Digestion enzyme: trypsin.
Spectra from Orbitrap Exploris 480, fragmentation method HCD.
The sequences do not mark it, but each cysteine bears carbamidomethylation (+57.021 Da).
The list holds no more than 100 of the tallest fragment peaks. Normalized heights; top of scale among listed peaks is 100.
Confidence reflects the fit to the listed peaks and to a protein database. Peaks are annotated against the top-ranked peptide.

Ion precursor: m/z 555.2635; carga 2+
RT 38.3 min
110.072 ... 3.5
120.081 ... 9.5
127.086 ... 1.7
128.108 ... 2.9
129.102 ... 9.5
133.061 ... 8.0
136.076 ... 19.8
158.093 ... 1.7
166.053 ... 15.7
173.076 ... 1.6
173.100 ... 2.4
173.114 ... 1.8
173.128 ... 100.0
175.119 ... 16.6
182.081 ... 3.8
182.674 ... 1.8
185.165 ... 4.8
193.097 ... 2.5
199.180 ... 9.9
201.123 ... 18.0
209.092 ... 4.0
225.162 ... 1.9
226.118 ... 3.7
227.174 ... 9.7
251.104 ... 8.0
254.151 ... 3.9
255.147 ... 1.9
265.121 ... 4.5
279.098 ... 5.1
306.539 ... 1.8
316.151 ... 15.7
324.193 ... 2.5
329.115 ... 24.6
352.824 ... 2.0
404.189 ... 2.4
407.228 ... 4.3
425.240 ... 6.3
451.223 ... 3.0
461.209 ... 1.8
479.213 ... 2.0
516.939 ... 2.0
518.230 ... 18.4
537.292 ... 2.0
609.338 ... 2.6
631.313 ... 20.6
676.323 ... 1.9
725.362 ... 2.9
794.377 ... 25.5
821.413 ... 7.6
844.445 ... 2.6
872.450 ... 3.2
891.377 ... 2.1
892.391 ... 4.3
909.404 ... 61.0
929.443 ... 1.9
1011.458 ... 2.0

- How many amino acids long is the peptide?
  It contains 9 residues.

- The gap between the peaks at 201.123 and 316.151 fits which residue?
  They sit 115.028 apart, and that matches aspartate (D) (residue mass 115.027).

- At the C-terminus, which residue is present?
  Arginine, symbol R.

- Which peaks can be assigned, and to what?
  136.076 is imm. Y, 158.093 is y1-NH3, 173.128 is a2, 175.119 is y1, 201.123 is b2, 251.104 is y4-NH3++, 279.098 is internal-DY, 316.151 is b3, 404.189 is y3, 461.209 is b4-H2O, 479.213 is b4, 518.230 is y4, 631.313 is y5, 794.377 is y6, 892.391 is y7-NH3, 909.404 is y7

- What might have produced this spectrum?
  SIDYLNNDR
P(correct): 99%

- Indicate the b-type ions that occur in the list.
  b2, b3 and b4.

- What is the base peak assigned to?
  m/z 173.128 = a2; the first 2 residues (SI), charge 1+, minus CO.

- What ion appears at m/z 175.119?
  m/z 175.119: y1, the last residue (R), charge 1+.